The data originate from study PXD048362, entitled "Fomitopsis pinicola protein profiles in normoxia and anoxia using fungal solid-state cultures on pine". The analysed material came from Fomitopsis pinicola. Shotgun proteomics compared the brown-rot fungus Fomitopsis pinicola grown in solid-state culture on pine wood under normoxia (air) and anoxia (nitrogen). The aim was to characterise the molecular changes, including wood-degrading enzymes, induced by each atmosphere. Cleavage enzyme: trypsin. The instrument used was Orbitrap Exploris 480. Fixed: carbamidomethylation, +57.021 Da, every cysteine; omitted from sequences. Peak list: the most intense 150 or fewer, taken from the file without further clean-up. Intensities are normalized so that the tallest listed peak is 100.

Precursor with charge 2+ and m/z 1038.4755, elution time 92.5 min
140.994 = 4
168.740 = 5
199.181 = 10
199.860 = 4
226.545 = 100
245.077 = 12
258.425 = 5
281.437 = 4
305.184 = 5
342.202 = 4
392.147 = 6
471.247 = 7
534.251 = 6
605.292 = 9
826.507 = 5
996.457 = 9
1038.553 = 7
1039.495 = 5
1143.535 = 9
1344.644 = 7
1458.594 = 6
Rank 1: LIDEFDAEFDYIANDGTK [probable, 90%]
Calculated monoisotopic mass: 2074.9371 Da | Protein match: Prolyl endopeptidase (FOMPIDRAFT_1035541, S8EF69) | Residues: 321-338 | Measured neutral mass: 2074.936 Da | Stretches of unproven order: L1-D3, F5-E8, D10-I12, N14-D15, G16-K18
What each peak is: a2 (199.181); y3 (305.184); b3 (342.202); internal DEF (392.147); b4 (471.247); y5 (534.251); y6 (605.292); y9 (996.457); y10 (1143.535)